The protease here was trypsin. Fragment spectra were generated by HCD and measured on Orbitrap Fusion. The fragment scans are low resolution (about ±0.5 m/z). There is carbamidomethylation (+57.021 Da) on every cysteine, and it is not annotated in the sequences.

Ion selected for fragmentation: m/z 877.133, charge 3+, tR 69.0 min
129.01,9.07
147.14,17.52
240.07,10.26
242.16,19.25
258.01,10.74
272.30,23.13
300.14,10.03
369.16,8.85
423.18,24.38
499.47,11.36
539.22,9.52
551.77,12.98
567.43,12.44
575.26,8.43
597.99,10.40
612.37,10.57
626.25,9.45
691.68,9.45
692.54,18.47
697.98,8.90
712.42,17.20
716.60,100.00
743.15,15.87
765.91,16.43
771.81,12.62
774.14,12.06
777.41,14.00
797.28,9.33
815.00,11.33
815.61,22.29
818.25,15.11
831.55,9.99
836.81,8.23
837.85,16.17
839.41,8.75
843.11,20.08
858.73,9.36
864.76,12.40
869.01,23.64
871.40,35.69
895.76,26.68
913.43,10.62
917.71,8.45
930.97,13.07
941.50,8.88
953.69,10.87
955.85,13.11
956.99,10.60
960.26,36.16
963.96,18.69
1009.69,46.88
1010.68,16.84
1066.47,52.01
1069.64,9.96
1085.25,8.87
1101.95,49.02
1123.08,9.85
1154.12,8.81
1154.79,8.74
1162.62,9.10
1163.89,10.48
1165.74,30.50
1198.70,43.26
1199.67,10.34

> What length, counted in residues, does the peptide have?
24 residues in total.

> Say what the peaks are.
- y13^2, 716.60
- y19^2, 1066.47
- y20^2, 1101.95
- y18^2, 1009.69
- b11, 1198.70
- y17^2, 960.26
- parent-H2O^3, 871.40
- y21^2, 1165.74
- y16^2, 895.76
- y3, 423.18
- b18^2, 963.96
- y1, 147.14
- y7, 818.25
- y14^2, 774.14
- b6, 612.37
- b11 isotope, 1199.67
- b3, 300.14
- y15^2, 831.55
- y11, 1162.62
- y1-H2O, 129.01

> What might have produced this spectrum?
GELQALVEKDDLRGVTSNPAIFEK
ID confidence: 99%

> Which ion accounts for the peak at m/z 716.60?
The ion y13^2 accounts for m/z 716.60: the last 13 residues (LRGVTSNPAIFEK), charge 2+.

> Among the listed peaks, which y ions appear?
y1, y3, y7, y11, y13, y14, y15, y16, y17, y18, y19, y20 and y21.

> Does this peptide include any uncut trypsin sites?
Cleavage was missed after K9 and R13, for a total of 2.